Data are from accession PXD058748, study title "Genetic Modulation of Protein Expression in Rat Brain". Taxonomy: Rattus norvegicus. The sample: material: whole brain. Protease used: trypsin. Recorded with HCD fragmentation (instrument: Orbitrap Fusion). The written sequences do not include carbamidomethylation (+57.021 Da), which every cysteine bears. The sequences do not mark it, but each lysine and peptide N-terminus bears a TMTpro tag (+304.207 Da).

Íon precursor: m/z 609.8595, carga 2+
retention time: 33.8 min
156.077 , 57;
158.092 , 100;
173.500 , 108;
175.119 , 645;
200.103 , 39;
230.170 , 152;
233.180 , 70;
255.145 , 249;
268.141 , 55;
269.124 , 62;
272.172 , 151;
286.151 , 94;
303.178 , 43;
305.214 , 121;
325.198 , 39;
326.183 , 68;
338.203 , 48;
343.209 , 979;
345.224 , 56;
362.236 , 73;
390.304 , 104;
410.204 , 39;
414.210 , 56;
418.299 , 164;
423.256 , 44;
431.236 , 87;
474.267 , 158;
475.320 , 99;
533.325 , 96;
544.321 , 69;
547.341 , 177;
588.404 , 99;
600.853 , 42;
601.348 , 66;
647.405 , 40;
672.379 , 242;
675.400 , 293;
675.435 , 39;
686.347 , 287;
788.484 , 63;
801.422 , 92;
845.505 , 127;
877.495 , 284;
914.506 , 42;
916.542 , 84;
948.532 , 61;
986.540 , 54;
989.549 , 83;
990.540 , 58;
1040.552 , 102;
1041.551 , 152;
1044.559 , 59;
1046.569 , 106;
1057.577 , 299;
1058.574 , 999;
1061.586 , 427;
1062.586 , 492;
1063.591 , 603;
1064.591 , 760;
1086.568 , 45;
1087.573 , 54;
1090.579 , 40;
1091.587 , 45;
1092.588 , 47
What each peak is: y1-17 158.09 | y1 175.12 | y2-17 286.15 | y2 303.18 | cleaved tag 305.21 | a1 390.30 | y4-17 414.21 | b1 418.30 | y4 431.24 | y5 544.32 | b2 547.34 | parent-18(2+) 600.85 | parent-17(2+) 601.35 | a3 647.41 | y6 672.38 | b3 675.40 | b4 788.48 | y7 801.42 | b5 845.51 | b6 916.54
Peptide call: LEQLGAQR - 99%
PTMs: only the fixed ones
Monoisotopic mass: 1217.7053 Da
Error: -0.7 ppm
Intensity explained: 26%
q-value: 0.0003
Stretches of unproven order: none